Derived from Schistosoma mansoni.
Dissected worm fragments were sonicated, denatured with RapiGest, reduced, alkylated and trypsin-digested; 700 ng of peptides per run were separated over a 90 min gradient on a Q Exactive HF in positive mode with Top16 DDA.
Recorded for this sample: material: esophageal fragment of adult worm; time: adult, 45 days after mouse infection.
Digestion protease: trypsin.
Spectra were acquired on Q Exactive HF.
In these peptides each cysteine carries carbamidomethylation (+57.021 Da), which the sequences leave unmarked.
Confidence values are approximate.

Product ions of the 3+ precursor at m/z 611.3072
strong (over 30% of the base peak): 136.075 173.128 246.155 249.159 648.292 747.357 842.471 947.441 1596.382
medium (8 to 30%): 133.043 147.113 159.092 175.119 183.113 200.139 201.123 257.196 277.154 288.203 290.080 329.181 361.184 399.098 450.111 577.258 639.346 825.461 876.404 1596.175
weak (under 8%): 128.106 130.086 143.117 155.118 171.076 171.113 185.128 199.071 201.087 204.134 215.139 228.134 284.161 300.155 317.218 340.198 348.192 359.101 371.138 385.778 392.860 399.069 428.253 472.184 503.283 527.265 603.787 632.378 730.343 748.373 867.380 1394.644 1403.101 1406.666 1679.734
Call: TVQVCECIPNKGELGK
Est. probability: 0.99
Precursor mass error: +1.6 ppm
Backbone bonds with an ion: 8 of 15
Measured neutral mass: 1830.900 Da
Stretches of unproven order: T1-V2, C5-I8, P9-K11, G12-E13
Labelled peaks:
y1-NH3	130.086
C(cam) immonium	133.043
y1	147.113
a2	173.128
b2-H2O	183.113
b2	201.123
y2	204.134
internal-GEL	300.155
y3	317.218
b3	329.181
internal-PNK	340.198
b4	428.253
internal-CEC	450.111
y5	503.283
internal-PNKGEL	639.346
y8	842.471
Probably mixed in: YLAEVATDDAR [z=2] - y1 175.119, y2 246.155, b2 277.154, b3 348.192, y3 361.184, y5 577.258, y6 648.292, y7 747.357, y8 876.404, y9 947.441